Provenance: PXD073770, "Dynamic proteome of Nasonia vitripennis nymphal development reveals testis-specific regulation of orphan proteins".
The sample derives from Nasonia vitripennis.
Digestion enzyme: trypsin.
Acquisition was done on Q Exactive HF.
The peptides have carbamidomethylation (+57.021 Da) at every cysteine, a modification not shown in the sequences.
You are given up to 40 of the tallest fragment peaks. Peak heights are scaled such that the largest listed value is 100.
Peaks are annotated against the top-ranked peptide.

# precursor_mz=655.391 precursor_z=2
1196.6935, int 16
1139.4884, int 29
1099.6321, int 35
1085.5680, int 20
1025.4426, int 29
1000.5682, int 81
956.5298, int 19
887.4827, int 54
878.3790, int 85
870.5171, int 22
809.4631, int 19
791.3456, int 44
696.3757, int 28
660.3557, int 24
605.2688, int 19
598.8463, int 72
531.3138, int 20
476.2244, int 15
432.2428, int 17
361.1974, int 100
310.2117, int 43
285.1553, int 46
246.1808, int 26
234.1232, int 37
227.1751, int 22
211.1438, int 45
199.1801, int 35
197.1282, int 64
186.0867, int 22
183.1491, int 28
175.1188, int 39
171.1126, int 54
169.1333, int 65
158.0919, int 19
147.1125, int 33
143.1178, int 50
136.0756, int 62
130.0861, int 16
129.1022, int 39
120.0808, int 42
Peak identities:
mz,ion
147.11,y1 +K
246.18,y2 +V
432.24,y4 +GE
531.31,y5 +V
660.36,y6 +E
887.48,y8 +NL
1000.57,y9 +L
1099.63,y10 +V
1196.69,y11 +P
598.85,y11^2+
211.14,b2 +IP
310.21,b3 +V
129.10,y1-H2O
130.09,y1-NH3
183.15,a2
Putative peptide: IPVLNLEVGEVK (firm)
Mods: none
Chemical formula: C60H104N14O18
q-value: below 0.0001
Species: Nasonia vitripennis
Residues the ladder does not order: N5-L6, G9-E10